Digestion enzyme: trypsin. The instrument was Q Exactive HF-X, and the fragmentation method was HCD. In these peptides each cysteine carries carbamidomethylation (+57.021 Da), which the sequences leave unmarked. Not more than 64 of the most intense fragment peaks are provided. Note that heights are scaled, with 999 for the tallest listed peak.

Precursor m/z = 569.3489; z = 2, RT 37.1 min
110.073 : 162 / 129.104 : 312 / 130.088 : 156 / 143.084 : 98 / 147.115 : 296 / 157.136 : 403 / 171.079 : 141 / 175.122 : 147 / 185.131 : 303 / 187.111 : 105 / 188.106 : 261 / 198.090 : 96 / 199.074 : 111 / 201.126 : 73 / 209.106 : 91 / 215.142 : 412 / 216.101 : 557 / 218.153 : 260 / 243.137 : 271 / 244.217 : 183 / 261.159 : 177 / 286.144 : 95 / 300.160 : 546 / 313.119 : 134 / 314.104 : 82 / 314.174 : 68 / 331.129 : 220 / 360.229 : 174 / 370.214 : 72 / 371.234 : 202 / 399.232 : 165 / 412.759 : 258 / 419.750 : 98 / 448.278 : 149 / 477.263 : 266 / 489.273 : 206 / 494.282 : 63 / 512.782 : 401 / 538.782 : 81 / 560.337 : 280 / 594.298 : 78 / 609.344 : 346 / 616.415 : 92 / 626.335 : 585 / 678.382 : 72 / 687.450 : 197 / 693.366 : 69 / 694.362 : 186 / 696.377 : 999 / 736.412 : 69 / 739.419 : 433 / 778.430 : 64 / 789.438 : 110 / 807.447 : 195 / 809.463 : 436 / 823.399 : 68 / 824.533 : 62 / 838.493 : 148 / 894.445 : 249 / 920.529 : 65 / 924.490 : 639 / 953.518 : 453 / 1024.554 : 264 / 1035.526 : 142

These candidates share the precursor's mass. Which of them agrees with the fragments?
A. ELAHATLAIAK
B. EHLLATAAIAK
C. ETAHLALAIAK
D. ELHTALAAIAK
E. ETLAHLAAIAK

The answer is A.

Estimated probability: 0.90
Interpreted peaks: 110.073: immonium H | 129.104: y1-H2O | 130.088: y1-NH3 | 147.115: y1 | 201.126: y2-NH3 | 215.142: a2 | 218.153: y2 | 243.137: b2 | 314.174: b3 | 412.759: y8 2+ | 448.278: y9 2+ | 560.337: p-H2O 2+ | 616.415: y6 | 687.450: y7 | 736.412: b7 | 789.438: b8-H2O | 807.447: b8 | 920.529: b9
Likely interfering peptide: IADVIHEVGGK, charge 2, m/z 569.32; its peaks: 185.131: b2 | 261.159: y3 | 300.160: b3 | 360.229: y4 | 399.232: b4 | 489.273: y5 | 626.335: y6 | 739.419: y7 | 838.493: y8 | 953.518: y9 | 1024.554: y10